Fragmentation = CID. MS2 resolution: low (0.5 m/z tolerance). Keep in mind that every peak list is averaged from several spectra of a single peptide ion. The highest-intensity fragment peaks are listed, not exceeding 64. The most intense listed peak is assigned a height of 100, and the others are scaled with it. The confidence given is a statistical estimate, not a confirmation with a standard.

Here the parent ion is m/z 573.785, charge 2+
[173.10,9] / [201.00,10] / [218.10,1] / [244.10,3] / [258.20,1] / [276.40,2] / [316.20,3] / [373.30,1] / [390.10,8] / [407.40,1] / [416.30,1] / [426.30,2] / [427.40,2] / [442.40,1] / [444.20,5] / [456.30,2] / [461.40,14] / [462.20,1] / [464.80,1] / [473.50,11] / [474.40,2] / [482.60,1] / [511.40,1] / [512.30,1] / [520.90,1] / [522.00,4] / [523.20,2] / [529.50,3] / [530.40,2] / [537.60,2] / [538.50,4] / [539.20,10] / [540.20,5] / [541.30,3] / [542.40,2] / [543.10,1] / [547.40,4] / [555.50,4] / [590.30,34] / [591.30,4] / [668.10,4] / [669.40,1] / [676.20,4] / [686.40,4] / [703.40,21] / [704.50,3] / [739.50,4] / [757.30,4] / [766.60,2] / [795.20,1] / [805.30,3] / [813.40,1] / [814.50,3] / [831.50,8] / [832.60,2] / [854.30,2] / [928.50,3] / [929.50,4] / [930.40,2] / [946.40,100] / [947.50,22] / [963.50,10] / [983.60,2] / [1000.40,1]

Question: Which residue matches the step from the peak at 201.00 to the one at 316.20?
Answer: The match is aspartate (D): gap 115.20, residue mass 115.03.

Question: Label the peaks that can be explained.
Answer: 390.10: y3, 461.40: y4, 590.30: y5, 703.40: y6, 831.50: y7, 946.40: y8, 473.50: y8(2+), 201.00: b2, 316.20: b3, 757.30: b7, 814.50: y7-17, 928.50: y8-18, 929.50: y8-17, 539.20: b5-18, 739.50: b7-18, 854.30: b8-17, 173.10: a2, 462.20: y4+i, 591.30: y5+i, 704.50: y6+i, 832.60: y7+i, 930.40: y8-17+i, 947.50: y8+i

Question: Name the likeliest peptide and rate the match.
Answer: TVDQIEANEK
Certainty: 99%

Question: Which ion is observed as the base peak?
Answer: m/z: 946.40 | Ion: y8 | Description: the last 8 residues (DQIEANEK), charge 1+